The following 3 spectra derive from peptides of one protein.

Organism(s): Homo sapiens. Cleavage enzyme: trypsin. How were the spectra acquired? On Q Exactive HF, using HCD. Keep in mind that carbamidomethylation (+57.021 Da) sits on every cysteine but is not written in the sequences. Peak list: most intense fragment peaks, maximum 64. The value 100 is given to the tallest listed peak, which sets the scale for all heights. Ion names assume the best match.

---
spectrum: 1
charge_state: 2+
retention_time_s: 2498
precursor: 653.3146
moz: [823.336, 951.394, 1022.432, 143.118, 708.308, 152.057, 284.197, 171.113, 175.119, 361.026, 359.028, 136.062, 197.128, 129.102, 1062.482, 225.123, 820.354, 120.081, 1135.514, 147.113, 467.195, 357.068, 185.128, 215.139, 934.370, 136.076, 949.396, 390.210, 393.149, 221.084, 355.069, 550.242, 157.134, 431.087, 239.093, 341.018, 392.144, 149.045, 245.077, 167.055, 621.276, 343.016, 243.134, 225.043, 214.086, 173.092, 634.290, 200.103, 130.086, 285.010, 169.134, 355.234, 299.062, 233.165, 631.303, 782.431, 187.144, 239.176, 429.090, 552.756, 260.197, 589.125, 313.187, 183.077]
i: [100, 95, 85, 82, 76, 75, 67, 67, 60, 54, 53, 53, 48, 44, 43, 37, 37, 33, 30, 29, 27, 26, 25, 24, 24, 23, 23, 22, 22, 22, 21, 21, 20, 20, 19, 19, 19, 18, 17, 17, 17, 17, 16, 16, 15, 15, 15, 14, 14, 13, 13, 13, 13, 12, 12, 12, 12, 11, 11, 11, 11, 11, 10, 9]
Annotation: a2 (143.118); int. LA-CO (157.134); b2 (171.113); y1 (175.119); int. LA (185.128); int. AQ (200.103); b3 (284.197); int. LAQ (313.187); b4 (355.234); y3 (390.210); y8-H2O(2+) (467.195); y4 (550.242); y5 (621.276); y6 (708.308); y7 (823.336); y8-NH3 (934.370); y8 (951.394); y9 (1022.432); y10 (1135.514)
Proposed sequence: GILAQDSACSQR
Confidence: very strong, 99%

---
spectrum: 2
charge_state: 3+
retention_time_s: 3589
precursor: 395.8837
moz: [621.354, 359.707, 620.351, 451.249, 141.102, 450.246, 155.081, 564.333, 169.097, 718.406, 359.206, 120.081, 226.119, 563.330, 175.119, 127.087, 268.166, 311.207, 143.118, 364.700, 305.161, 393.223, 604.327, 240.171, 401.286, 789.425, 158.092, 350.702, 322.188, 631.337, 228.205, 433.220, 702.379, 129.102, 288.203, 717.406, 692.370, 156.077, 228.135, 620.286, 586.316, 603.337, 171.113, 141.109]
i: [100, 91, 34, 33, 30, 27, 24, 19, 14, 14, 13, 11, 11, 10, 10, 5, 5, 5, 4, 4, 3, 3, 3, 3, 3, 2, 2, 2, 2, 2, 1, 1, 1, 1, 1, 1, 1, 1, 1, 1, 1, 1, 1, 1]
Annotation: F immonium (120.081); y1-NH3 (158.092); y1 (175.119); b5-H2O(2+) (226.119); int. GLG (228.135); int. PGL (268.166); y2-NH3 (305.161); y2 (322.188); y7(2+) (359.206); y3 (393.223); y4-NH3 (433.220); y4 (450.246); y5 (563.330); y6 (620.351); y7 (717.406)
Proposed sequence: GDPKAPGLGAFR
Confidence: very strong, 99%

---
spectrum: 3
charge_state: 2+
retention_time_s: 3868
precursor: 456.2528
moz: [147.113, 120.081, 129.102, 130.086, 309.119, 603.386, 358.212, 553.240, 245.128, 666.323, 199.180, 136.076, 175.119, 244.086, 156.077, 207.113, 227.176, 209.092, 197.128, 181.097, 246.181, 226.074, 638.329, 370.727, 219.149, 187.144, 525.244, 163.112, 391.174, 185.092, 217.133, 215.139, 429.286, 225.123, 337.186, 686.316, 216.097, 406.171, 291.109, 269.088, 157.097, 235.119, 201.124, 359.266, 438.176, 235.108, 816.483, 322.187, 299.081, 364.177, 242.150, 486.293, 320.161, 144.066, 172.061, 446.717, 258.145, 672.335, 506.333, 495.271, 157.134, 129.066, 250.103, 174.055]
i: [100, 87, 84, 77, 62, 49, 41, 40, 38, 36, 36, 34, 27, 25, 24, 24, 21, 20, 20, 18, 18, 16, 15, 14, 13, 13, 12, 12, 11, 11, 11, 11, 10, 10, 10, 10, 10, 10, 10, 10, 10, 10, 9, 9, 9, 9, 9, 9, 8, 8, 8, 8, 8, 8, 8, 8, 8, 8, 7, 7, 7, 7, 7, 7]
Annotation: F immonium (120.081); y1-H2O (129.102); y1-NH3 (130.086); a1 (144.066); y1 (147.113); b1 (172.061); int. PF-CO (217.133); int. HP (235.119); int. PF (245.128); y2 (246.181); b2-H2O (291.109); b2 (309.119); int. PFL (358.212); y3 (359.266); y6(2+) (370.727); b3 (406.171); int. HPFL (495.271); y4 (506.333); a4 (525.244); b4 (553.240); y5 (603.386); a5 (638.329); b5 (666.323)
Proposed sequence: [Acetyl]-EHPFLVK
Confidence: strong, 90%

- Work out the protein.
  DNA-dependent protein kinase catalytic subunit (PRKDC, P78527).